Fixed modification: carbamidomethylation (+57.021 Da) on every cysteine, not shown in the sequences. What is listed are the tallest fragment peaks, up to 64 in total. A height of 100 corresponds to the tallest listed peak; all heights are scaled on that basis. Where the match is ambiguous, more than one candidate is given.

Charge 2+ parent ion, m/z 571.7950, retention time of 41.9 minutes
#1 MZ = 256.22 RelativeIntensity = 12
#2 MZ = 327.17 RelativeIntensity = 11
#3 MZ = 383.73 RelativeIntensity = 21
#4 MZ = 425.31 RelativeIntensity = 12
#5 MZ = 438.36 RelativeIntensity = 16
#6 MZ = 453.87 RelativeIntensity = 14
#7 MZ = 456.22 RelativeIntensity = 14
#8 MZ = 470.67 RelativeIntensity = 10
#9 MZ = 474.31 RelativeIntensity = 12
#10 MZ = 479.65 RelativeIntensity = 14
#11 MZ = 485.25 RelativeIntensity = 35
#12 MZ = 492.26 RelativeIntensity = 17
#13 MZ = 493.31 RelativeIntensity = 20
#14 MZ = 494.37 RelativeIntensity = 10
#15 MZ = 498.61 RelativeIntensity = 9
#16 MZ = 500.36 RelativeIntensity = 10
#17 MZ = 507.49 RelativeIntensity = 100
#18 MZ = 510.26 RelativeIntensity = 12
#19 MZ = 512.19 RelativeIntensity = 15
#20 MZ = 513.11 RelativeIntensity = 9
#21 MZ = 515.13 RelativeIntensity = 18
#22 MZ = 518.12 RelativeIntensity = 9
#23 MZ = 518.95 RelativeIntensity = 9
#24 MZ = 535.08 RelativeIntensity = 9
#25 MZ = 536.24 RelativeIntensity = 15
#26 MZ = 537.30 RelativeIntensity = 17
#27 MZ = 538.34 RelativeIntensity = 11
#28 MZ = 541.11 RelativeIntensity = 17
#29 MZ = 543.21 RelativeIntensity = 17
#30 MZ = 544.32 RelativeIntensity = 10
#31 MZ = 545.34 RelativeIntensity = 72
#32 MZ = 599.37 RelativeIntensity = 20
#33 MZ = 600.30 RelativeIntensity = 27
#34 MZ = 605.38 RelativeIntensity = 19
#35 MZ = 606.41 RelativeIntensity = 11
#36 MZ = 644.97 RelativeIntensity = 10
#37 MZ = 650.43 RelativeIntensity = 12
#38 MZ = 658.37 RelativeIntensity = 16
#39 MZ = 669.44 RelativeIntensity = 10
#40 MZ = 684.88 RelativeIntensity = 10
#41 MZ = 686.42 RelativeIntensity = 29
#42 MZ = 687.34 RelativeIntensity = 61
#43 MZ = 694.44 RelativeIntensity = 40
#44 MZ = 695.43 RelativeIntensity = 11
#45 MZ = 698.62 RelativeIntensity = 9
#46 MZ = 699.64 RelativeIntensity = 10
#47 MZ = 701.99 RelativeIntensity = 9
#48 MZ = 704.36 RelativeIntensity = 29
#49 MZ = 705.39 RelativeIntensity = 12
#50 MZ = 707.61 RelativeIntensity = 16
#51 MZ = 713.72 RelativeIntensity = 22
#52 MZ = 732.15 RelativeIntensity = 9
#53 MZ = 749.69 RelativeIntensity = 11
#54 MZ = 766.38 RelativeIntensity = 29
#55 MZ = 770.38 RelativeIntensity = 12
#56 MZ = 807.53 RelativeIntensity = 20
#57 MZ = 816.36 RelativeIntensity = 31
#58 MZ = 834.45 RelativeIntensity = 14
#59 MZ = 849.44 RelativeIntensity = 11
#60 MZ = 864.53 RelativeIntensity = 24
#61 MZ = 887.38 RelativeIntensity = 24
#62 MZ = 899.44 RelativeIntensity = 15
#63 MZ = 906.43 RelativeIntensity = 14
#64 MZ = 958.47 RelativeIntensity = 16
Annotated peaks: b3 at 256.22; b4 at 327.17; b5 at 456.22; y4 at 485.25; y10++ at 536.24; b6 at 543.21; y5 at 600.30; b7 at 658.37; y6 at 687.34; y7 at 816.36; y8 at 887.38; y9 at 958.47
Candidates, best first:
1. ALAAESDPNVR	0.99
Modified residues: none
Formula: C47H79N15O18
Backbone bonds with an ion: 7 of 10
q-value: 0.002
Peptide ends: one end was not made by the enzyme
Order taken from the database: P8-R11

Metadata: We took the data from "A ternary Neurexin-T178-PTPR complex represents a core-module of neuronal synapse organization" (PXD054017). Species listed for the study: Mus musculus and Rattus norvegicus. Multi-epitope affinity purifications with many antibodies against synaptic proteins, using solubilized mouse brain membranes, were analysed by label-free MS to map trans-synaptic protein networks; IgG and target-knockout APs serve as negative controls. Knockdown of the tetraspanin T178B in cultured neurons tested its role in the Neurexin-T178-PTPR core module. Experimental condition: material: brain membrane fraction; treatment: affinity purification with anti-NRX1-3; method: Orbitrap Elite, CID top10. Enzyme used for proteolysis: trypsin. The data were collected using CID fragmentation. Low-resolution MS/MS; allow 0.5 m/z on fragment masses.